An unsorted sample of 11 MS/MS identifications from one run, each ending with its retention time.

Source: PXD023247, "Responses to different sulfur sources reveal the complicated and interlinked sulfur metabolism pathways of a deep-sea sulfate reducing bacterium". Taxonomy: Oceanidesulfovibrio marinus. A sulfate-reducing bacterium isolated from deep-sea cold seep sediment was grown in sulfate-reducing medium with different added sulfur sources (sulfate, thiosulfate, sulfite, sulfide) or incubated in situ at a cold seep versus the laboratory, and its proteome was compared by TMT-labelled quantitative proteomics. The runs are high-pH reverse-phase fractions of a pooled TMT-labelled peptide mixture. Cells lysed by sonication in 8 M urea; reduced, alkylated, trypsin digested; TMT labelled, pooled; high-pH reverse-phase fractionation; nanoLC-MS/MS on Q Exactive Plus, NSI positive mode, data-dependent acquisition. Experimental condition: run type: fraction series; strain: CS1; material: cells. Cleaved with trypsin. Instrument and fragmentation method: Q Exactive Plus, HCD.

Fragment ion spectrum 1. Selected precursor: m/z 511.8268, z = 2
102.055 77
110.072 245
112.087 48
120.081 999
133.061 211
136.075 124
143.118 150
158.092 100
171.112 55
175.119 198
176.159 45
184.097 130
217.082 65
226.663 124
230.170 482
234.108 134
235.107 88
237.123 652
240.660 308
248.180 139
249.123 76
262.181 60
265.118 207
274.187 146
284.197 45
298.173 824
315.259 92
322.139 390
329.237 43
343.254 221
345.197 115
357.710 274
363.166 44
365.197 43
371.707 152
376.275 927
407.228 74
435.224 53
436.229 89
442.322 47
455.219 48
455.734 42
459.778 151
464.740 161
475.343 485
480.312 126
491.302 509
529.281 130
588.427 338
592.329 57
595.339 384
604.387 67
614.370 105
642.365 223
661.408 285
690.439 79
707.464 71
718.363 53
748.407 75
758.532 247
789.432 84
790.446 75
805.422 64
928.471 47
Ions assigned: y1 +K(+229.16) 376.275, y2 +V 475.343, y3 +L 588.427, y5 +GL 758.532, b2 +TY 265.118, b3 +G 322.139, b4 +L 435.224, a2 237.123, a4 407.228, GLL internal 284.197, imm. Y 136.075, tag ion 230.170
Best match: TYGLLVK(+229.16) [95%]
tR = 33.0 min

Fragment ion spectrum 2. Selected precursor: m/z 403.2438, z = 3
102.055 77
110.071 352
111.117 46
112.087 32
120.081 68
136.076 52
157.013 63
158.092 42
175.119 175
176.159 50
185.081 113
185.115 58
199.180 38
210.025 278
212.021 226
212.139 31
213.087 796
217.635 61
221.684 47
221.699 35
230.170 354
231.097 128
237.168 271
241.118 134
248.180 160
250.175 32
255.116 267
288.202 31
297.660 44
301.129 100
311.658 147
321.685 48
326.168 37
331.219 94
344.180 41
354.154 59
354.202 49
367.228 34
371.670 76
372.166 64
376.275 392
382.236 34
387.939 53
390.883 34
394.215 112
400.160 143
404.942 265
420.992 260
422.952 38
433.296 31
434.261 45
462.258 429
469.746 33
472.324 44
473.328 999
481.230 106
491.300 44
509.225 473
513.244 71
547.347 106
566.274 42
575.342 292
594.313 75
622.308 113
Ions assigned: y1 +K(+229.16) 376.275, y2 +P 473.328, y2++ 237.168, b2 +HY 301.129, b3 +A 372.166, b4 +H 509.225, b4++ 255.116, b5 +L 622.308, b5++ 311.658, b3-H2O 354.154, a4 481.230, a5 594.313, imm. H 110.071, imm. Y 136.076, tag ion 230.170
Best match: HYAHLIPK(+229.16) [98%]
tR = 17.0 min

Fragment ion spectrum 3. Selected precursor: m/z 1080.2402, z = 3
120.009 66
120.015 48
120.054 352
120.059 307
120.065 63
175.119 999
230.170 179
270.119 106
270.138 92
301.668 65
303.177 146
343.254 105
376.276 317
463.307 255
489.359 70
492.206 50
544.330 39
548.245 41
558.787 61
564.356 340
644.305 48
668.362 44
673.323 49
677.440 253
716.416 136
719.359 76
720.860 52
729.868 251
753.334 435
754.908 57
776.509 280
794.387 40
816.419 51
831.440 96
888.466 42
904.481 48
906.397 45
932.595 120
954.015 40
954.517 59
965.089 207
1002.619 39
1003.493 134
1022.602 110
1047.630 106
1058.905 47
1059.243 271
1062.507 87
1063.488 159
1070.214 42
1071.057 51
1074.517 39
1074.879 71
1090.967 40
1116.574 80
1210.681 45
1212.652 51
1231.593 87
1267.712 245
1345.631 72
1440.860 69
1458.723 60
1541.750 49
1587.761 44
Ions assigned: y1 +K(+229.16) 376.276, y2 +S 463.307, y3 +T 564.356, y4 +L 677.440, y5 +V 776.509, y7 +GV 932.595, y8 +D 1047.630, y9 +Y 1210.681, y10 +G 1267.712, b1 +(+229.16)-I 343.254, b3 +SN 544.330, b5 +TA 716.416, b6 +D 831.440, b7 +G 888.466, b8 +D 1003.493, b9 +L 1116.574, b10 +D 1231.593, b11 +N 1345.631, b12 +L 1458.723, b13 +E 1587.761, tag ion 230.170
Best match: (+229.16)-ISNTADGDLDNLELDGVGYDGVVLTSK(+229.16) [90%]
tR = 52.5 min

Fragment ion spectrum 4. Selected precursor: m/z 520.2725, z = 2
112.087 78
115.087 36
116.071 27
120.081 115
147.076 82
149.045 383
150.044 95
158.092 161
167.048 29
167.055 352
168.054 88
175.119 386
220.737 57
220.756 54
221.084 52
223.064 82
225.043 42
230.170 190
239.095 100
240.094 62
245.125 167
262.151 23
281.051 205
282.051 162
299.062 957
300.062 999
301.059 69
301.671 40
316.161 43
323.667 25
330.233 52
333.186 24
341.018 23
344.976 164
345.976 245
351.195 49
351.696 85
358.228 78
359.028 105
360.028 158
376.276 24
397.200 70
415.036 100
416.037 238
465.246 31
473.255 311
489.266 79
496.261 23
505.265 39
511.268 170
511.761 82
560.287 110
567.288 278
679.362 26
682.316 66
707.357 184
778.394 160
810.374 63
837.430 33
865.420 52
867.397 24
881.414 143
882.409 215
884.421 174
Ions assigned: y1 +R 175.119, y2 +S 262.151, y3 +A 333.186, y5 +SF 567.288, y6 +N(+0.98) 682.316, b1 +(+229.16)-Q 358.228, b2 +N(+0.98) 473.255, b3 +S 560.287, b4 +F 707.357, b5 +A 778.394, b6 +S 865.420, y1-NH3 158.092, y2-NH3 245.125, y3-NH3 316.161, a1 330.233, a4 679.362, a6 837.430, precursor-H2O++ 511.268, precursor-NH3++ 511.761, imm. R-NH3 112.087, imm. F 120.081, tag ion 230.170
Best match: (+229.16)-QN(+0.98)SFASR [99%]
tR = 11.3 min

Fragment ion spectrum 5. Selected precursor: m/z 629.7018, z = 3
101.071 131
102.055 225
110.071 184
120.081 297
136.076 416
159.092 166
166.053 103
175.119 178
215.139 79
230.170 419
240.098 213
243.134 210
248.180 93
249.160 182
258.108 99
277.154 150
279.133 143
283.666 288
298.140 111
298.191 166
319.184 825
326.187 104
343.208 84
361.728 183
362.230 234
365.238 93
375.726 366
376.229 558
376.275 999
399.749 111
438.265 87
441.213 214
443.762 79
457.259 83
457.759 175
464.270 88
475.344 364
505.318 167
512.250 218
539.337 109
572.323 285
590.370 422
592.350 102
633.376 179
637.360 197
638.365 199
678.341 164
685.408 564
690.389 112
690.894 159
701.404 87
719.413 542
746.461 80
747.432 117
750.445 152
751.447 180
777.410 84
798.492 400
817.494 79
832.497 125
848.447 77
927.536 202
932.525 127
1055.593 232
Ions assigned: y1 +K(+229.16) 376.275, y2 +V 475.344, y3 +N(+0.98) 590.370, y4 +E 719.413, y5 +I 832.497, b3 +(+229.16)-VNE 572.323, b4 +L 685.408, b5 +L 798.492, b6 +E 927.536, b7 +Q 1055.593, y4-H2O 701.404, imm. Q 101.071, imm. E 102.055, tag ion 230.170
Best match: (+229.16)-VNELLEQIEN(+0.98)VK(+229.16) [99%]
tR = 52.1 min

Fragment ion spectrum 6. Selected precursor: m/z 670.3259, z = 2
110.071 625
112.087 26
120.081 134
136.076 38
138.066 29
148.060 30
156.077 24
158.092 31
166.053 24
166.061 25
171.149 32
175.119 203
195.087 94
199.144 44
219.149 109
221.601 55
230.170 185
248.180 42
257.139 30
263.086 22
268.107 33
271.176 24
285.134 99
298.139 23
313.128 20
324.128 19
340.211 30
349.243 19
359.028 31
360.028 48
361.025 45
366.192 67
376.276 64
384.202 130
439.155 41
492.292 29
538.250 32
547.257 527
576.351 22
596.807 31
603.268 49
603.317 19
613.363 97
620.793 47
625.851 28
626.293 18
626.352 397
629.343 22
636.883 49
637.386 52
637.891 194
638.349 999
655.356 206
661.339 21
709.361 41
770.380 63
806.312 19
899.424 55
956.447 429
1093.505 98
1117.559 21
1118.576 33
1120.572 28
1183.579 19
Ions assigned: y1 +R 175.119, y4 +GFL 492.292, y5 +Y 655.356, y6 +D 770.380, y7 +E 899.424, y8 +G 956.447, y9 +H 1093.505, y9++ 547.257, y10++ +F 620.793, b3 +VFH 384.202, y1-NH3 158.092, y2-NH3 271.176, y9-H2O++ 538.250, b3-H2O 366.192, a2 219.149, HG internal 195.087, FH-CO internal 257.139, FH internal 285.134, HGE internal 324.128, HGED internal 439.155, imm. H 110.071, imm. R-NH3 112.087, imm. F 120.081, imm. Y 136.076
Best match: VFHGEDYGFLR [99%]
tR = 26.7 min

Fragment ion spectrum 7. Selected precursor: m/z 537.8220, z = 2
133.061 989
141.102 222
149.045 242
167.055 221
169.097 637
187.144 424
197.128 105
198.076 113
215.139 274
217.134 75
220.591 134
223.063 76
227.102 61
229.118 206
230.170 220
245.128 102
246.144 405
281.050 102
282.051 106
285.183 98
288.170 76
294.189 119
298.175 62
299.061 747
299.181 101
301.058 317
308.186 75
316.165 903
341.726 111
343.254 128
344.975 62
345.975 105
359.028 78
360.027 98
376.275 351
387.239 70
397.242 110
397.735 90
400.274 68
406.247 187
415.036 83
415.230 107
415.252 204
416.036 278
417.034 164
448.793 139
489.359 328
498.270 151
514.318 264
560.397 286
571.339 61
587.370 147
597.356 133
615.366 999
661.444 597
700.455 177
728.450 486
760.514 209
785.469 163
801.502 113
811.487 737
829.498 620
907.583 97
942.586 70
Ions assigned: y1 +N 133.061, y2 +L 246.144, b1 +(+229.16)-I 343.254, b2 +G 400.274, b3 +N 514.318, b4 +T 615.366, b5 +L 728.450, b6 +T 829.498, b7 +L 942.586, y2-NH3 229.118, b4-H2O 597.356, b6-H2O 811.487, a4 587.370, a5 700.455, a6 801.502, tag ion 230.170
Best match: (+229.16)-IGNTLTLN [99%]
tR = 38.4 min

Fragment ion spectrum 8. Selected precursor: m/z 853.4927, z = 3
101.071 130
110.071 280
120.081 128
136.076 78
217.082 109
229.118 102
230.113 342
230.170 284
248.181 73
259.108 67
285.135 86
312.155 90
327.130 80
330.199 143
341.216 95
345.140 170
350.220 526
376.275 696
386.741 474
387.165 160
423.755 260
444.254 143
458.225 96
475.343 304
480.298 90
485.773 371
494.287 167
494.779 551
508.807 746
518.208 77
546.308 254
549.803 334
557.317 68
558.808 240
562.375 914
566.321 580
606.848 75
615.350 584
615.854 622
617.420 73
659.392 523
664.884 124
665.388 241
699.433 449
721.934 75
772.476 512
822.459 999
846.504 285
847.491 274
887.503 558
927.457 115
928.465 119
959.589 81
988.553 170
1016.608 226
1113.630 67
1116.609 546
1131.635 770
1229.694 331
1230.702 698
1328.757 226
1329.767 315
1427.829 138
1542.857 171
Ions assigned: y1 +K(+229.16) 376.275, y2 +V 475.343, y3 +S 562.375, y4 +H 699.433, y4++ 350.220, y5 +F 846.504, y5++ 423.755, y6 +L 959.589, y6++ 480.298, y7 +G 1016.608, y7++ 508.807, y8 +N(+0.98) 1131.635, y8++ 566.321, y9 +V 1230.702, y9++ 615.854, y10 +V 1329.767, y10++ 665.388, y11++ +I 721.934, b3 +(+229.16)-STQ 546.308, b4 +L 659.392, b5 +L 772.476, b6 +D 887.503, b7 +T 988.553, b8 +Q 1116.609, b9 +I 1229.694, b10 +V 1328.757, b11 +V 1427.829, b12 +N(+0.98) 1542.857, y4-H2O++ 341.216, y8-H2O 1113.630, y8-H2O++ 557.317, y9-H2O++ 606.848, precursor-H2O+++ 847.491, DT internal 217.082, LD internal 229.118, TQ internal 230.113, FH internal 285.135, DTQ-H2O internal 327.130, DTQ internal 345.140, LDTQ internal 458.225, imm. Q 101.071, imm. H 110.071, imm. F 120.081, tag ion 230.170
Best match: (+229.16)-STQLLDTQIVVN(+0.98)GLFHSVK(+229.16) [99%]
tR = 51.6 min

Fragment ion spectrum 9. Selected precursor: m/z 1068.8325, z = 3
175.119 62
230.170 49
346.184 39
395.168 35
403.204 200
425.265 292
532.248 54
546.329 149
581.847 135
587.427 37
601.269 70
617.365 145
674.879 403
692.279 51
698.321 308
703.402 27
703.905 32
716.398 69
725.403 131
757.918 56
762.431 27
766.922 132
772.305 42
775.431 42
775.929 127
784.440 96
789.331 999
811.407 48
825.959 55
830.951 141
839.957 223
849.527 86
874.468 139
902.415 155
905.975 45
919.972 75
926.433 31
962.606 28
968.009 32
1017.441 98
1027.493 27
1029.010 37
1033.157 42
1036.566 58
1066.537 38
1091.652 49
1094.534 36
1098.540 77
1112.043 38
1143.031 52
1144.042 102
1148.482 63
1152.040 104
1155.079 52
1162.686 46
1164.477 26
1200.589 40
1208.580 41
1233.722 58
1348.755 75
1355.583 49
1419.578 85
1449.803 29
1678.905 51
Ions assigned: y1 +R 175.119, y3 +GN 346.184, y4 +G 403.204, y5 +E 532.248, y6 +C(+57.02) 692.279, y7 +P 789.331, y7++ 395.168, y8 +I 902.415, y9 +D 1017.441, y10 +M 1148.482, b1 +(+229.16)-K(+229.16) 587.427, b3 +FD 849.527, b3++ 425.265, b4 +I 962.606, b5 +E 1091.652, b5++ 546.329, b6 +A 1162.686, b6++ 581.847, b7 +A 1233.722, b7++ 617.365, b8 +D 1348.755, b8++ 674.879, b9 +T 1449.803, b9++ 725.403, b10++ +T 775.929, b11 +Q 1678.905, b11++ 839.957, b12++ +C(+57.02) 919.972, b13++ +W(+31.99) 1029.010, b14++ +M 1094.534, b15++ +D 1152.040, b16++ +I 1208.580, y7-NH3 772.305, b9-H2O++ 716.398, b10-H2O++ 766.922, b11-H2O++ 830.951, b15-H2O++ 1143.031, tag ion 230.170
Best match: (+229.16)-K(+229.16)FDIEAADTTQC(+57.02)W(+31.99)MDIPC(+57.02)EGGNR [90%]
tR = 39.5 min

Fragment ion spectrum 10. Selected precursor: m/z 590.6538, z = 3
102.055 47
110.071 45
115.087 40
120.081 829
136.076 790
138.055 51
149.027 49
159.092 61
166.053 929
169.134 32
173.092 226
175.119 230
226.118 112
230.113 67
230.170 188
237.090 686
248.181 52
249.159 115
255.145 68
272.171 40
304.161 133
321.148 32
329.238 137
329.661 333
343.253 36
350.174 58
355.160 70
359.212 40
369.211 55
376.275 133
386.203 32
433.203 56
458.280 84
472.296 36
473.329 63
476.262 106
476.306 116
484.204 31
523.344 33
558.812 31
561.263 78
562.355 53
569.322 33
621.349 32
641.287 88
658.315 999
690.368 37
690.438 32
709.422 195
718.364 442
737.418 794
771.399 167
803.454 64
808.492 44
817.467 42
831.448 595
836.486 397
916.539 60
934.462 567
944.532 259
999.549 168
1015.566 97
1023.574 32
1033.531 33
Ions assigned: y1 +R 175.119, y2 +E 304.161, y3 +E 433.203, y4 +Q 561.263, y5 +P 658.315, y5++ 329.661, y6 +L 771.399, y6++ 386.203, y7 +Y 934.462, y8 +V 1033.531, b1 +(+229.16)-V 329.238, b2 +F 476.306, b4 +NF 737.418, b5 +V 836.486, b6 +Y 999.549, y5-NH3 641.287, y5-NH3++ 321.148, a3 562.355, a4 709.422, a5 808.492, PQ internal 226.118, PQE internal 355.160, PQEE internal 484.204, imm. E 102.055, imm. F 120.081, imm. Y 136.076, tag ion 230.170
Best match: (+229.16)-VFNFVYLPQEER [99%]
tR = 52.5 min

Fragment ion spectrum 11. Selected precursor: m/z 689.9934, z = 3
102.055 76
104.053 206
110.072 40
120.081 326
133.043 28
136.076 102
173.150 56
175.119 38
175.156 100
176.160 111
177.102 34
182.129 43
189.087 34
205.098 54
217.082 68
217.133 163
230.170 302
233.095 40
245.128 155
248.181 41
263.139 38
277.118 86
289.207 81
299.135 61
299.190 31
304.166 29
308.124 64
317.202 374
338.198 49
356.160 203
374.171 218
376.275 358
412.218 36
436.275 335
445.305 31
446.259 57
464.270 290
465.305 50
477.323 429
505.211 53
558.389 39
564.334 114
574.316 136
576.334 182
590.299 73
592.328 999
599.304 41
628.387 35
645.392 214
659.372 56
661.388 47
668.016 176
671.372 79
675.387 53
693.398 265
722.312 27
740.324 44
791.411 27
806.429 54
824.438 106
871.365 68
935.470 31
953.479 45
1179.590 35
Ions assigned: y1 +K(+229.16) 376.275, y2 +T 477.323, y4 +TD 693.398, y5 +M 824.438, y6 +E 953.479, y8++ +PF 599.304, b3 +VGF 304.166, b7 740.324, b8 +M 871.365, y4-H2O 675.387, y4-H2O++ 338.198, y5-H2O 806.429, y6-H2O 935.470, y8-H2O 1179.590, y8-H2O++ 590.299, b7-H2O 722.312, SGY internal 308.124, PFE-H2O internal 356.160, PFE internal 374.171, MPFE internal 505.211, imm. E 102.055, imm. M 104.053, imm. F 120.081, imm. Y 136.076, tag ion 230.170
Best match: VGFESGYMPFEMTDTK(+229.16) [99%]
tR = 47.7 min